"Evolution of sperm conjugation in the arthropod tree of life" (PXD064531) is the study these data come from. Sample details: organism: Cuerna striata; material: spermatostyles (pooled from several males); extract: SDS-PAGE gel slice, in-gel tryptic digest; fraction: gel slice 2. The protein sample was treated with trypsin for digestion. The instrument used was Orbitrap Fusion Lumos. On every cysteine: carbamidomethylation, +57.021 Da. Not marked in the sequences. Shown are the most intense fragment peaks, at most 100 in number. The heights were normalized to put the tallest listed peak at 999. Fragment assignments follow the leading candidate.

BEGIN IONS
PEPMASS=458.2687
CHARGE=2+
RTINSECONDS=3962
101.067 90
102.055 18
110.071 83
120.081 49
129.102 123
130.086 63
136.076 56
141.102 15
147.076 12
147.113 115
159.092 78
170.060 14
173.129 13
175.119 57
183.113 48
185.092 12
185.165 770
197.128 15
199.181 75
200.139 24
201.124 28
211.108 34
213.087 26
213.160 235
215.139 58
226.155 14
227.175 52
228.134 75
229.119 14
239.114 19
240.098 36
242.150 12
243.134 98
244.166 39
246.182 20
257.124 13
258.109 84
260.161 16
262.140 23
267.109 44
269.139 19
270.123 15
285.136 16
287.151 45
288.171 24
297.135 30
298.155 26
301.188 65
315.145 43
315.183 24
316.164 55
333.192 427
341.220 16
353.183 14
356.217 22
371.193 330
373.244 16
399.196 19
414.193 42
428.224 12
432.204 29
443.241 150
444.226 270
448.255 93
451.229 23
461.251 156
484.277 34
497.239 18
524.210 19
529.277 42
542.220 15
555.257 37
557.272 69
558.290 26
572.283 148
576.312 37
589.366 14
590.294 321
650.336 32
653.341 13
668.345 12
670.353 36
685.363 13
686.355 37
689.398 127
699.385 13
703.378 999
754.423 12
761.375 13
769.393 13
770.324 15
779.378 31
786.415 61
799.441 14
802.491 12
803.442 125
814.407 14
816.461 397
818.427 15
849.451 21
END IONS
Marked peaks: 147.113: y1, 333.192: y2, 461.251: y3, 590.294: y4, 703.378: y5, 816.461: y6, 213.160: b2, 129.102: y1-18, 130.086: y1-17, 315.183: y2-18, 316.164: y2-17, 443.241: y3-18, 444.226: y3-17, 572.283: y4-18, 685.363: y5-18, 686.355: y5-17, 799.441: y6-17, 185.165: a2, 199.181: int(LL-28), 215.139: int(LE-28), 227.175: int(LL), 240.098: int(EQ-18), 243.134: int(LE), 258.109: int(EQ), 287.151: int(QW-28), 315.145: int(QW), 353.183: int(LEQ-18), 356.217: int(LLE), 371.193: int(LEQ), 484.277: int(LLEQ), 557.272: int(LEQW), 102.055: imm. E, 159.092: imm. W
Ranked matches: {"VLLEQWK": 0.99}
Mods: none | Formula: C44H70N10O11 | Calculated mass: 914.5226 Da | Precursor mass error: +0.3 ppm | Bonds covered: 6 of 6 | Residues whose order the peaks leave open: none